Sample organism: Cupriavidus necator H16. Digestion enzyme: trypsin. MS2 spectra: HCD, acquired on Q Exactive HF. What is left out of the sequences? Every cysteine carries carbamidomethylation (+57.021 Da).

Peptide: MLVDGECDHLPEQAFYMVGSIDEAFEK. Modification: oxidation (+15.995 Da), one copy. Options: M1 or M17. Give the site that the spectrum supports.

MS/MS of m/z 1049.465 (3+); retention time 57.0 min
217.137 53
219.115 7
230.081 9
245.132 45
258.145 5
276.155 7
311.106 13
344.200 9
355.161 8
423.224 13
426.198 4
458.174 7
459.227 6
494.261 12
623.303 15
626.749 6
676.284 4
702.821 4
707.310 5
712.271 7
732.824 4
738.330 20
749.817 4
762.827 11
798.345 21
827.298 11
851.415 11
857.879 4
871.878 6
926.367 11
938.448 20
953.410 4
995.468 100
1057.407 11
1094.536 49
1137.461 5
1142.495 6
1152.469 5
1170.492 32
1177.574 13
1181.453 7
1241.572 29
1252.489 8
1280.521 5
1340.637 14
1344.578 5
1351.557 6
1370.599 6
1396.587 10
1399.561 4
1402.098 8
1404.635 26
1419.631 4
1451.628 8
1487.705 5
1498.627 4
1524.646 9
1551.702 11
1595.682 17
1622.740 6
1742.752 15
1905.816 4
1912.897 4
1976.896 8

Modification site M17, peptide MLVDGECDHLPEQAFYM[Oxidation]VGSIDEAFEK. ion(s): b2 at 245.132, b10 at 1170.492 and y11 at 1241.572 | fits: M17 | does not fit: M1.

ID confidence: 99%
Interpreted peaks:
995.468,y9
217.137,a2
1094.536,y10
245.132,b2
1170.492,b10
1241.572,y11
1404.635,y12
798.345,b14²⁺
938.448,y8
738.330,y6
1595.682,b14
623.303,y5
1742.752,b15
1340.637,y12-CH4SO
423.224,y3
311.106,internal YM[Oxidation]
1177.574,y11-CH4SO
494.261,y4
1551.702,y13
851.415,y7
762.827,b13²⁺
1057.407,b9
1396.587,b12
1524.646,b13
344.200,b3
1976.896,y17
1402.098,y24²⁺
355.161,internal PEQ
1451.628,y25²⁺
276.155,y2
458.174,internal FYM[Oxidation]
459.227,b4
1142.495,a10
871.878,b15²⁺
1622.740,y14
1487.705,y13-CH4SO
258.145,y2-H2O
1344.578,y23²⁺
1905.816,b16
426.198,internal PEQA
702.821,y12²⁺
1419.631,y25-CH4SO²⁺
953.410,b16²⁺
1912.897,y17-CH4SO